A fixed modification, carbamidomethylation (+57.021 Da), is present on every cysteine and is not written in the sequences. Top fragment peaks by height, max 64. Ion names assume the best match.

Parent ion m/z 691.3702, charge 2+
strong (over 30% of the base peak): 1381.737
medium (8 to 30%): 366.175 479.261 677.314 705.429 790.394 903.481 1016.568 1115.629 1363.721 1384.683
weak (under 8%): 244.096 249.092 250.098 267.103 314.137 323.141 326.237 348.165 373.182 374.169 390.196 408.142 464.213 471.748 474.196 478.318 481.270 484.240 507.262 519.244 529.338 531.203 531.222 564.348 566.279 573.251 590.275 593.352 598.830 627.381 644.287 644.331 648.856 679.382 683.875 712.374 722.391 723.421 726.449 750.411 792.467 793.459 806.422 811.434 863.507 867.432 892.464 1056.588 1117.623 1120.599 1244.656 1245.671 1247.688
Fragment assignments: 390.20 [y3+]; 519.24 [y4+]; 590.28 [y5+]; 677.31 [y6+]; 790.39 [y7+]; 903.48 [y8+]; 1016.57 [y9+]; 1115.63 [y10+]; 1244.66 [y11+]; 366.18 [b3+]; 479.26 [b4+]; 705.43 [b6+]; 792.47 [b7+]; 863.51 [b8+]; 1120.60 [b10+]; 573.25 [y5-NH3+]; 348.17 [b3-H2O+]; 1381.74 [precursor+]
Leading candidate: HEVLLISAEQDK [0.99]
Modifications: none
Chemical formula: C60H100N16O21
Theoretical neutral mass: 1380.7249 Da
Mass error: +0.7 ppm
Explained intensity: 68%
Species: Homo sapiens
Neutral mass: 1380.726 Da
Order not fixed by the main ion series: D11-K12

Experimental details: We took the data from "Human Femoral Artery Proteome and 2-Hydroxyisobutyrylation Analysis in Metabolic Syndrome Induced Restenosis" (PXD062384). Sample: Homo sapiens. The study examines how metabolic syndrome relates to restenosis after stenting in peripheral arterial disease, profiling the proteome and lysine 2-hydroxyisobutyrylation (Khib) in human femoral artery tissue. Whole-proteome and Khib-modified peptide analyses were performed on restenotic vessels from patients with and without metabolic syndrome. For digestion, trypsin was used. Spectra from timsTOF Pro. Multiply charged fragments may be listed at their singly charged m/z, since the data were charge-deconvoluted.